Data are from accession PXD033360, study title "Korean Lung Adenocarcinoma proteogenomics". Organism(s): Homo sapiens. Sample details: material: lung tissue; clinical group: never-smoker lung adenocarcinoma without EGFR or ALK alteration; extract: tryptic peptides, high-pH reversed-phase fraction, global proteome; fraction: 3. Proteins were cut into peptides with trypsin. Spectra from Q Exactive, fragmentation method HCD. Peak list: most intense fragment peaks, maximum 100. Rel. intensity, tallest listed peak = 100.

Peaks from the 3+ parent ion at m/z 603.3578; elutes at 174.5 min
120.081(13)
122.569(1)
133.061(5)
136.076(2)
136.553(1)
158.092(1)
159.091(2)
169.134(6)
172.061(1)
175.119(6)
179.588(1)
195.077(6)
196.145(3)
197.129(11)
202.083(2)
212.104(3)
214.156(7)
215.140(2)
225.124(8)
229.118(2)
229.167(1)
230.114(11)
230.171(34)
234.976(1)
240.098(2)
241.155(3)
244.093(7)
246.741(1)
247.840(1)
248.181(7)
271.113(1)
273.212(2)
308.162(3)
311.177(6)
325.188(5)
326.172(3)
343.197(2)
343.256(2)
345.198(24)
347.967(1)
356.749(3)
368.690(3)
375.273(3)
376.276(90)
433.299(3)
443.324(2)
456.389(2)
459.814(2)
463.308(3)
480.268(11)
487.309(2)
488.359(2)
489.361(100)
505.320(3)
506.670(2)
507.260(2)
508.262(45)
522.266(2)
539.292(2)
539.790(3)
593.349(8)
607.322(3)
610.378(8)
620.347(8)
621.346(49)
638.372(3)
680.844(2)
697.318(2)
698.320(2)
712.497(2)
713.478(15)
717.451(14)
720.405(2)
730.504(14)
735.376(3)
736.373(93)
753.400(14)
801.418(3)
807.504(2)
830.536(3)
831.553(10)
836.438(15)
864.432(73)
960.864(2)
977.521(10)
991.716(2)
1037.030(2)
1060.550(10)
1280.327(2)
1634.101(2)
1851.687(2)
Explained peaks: 376.276 y1 +K(tmt), 489.361 y2 +L, 730.504 y4 +QI, 831.553 y5 +T, 345.198 b1 +(tmt)-D, 508.262 b2 +Y, 621.346 b3 +L, 736.373 b4 +D, 864.432 b5 +Q, 977.521 b6 +L, 712.497 y4-H2O, 713.478 y4-NH3, 1060.550 b7-H2O, 480.268 a2, 593.349 a3, 836.438 a5, 197.129 int(LT-H2O), 212.104 int(TQ-H2O), 215.140 int(LT), 229.118 int(LD), 230.114 int(TQ), 244.093 int(DQ), 325.188 int(QLT-H2O), 343.197 int(QLT), 136.076 immonium Y, 230.171 cleaved tag
Assignment: (tmt)-DYLDQLTQILK(tmt) 99%
Modifications: a TMT 6/10/11-plex tag on the N-terminus and a TMT 6/10/11-plex tag on K11
Monoisotopic mass: 1807.0497 Da
Share of listed intensity explained: 75%
Cleavages seen: 9 of 10
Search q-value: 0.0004
Protein's organism: Homo sapiens
Precursor neutral mass: 1807.052 Da